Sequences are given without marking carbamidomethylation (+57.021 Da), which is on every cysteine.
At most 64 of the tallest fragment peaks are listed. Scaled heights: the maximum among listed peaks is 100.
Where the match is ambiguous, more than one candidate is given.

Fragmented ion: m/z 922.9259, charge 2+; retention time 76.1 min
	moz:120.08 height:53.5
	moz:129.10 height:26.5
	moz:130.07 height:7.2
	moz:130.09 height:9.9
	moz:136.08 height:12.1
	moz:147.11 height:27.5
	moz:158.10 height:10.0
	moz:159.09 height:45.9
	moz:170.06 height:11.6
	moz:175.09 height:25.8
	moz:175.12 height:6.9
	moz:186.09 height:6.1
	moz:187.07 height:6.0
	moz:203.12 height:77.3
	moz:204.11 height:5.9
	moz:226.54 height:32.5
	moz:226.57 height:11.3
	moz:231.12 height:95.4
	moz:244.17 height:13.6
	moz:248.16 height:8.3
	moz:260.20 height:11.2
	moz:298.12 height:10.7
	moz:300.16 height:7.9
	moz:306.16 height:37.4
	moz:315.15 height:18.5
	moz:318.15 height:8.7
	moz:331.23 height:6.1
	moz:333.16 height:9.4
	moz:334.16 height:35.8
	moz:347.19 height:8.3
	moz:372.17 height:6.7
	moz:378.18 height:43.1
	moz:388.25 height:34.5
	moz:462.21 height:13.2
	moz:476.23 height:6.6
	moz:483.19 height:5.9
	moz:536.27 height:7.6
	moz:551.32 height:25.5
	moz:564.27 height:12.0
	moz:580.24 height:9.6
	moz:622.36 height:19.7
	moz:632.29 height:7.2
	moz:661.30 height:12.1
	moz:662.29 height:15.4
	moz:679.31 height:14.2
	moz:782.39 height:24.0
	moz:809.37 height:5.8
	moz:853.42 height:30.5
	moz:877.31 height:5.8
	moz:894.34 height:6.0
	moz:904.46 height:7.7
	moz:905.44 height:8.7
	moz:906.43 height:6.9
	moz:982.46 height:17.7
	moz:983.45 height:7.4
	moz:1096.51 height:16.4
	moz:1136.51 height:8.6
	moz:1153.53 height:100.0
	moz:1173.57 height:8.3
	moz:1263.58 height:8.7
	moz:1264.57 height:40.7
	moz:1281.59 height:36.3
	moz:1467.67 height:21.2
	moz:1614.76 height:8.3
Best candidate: MVFWQGNEACAYGAIK (confidence 0.99)
Modified residues: only the fixed ones | Calculated monoisotopic mass: 1843.8386 Da | Precursor mass error: -0.7 ppm | Intensity explained: 75% | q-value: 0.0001 | Species: Fervidobacterium pennivorans | Neutral mass: 1843.837 Da
Ion assignments: 147.11 = y1+, 260.20 = y2+, 331.23 = y3+, 388.25 = y4+, 551.32 = y5+, 622.36 = y6+, 782.39 = y7+, 853.42 = y8+, 982.46 = y9+, 1096.51 = y10+, 1153.53 = y11+, 1281.59 = y12+, 1467.67 = y13+, 231.12 = b2+, 378.18 = b3+, 564.27 = b4+, 129.10 = y1-H2O+, 130.09 = y1-NH3+, 1136.51 = y11-NH3+, 1263.58 = y12-H2O+, 1264.57 = y12-NH3+, 632.29 = y12-H2O++, 203.12 = a2+, 536.27 = a4+, 186.09 = QG internal, 306.16 = FW-CO internal, 315.15 = WQ internal, 334.16 = FW internal, 372.17 = WQG internal, 462.21 = FWQ internal, 120.08 = immonium F, 136.08 = immonium Y, 159.09 = immonium W

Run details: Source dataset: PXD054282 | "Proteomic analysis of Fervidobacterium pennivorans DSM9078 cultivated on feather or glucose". Organism(s): Fervidobacterium pennivorans DSM 9078. Conditions of this sample: strain: DSM 9078; genome: CP003260. Enzymatic digestion was performed using trypsin. Spectrometer: Orbitrap Exploris 480.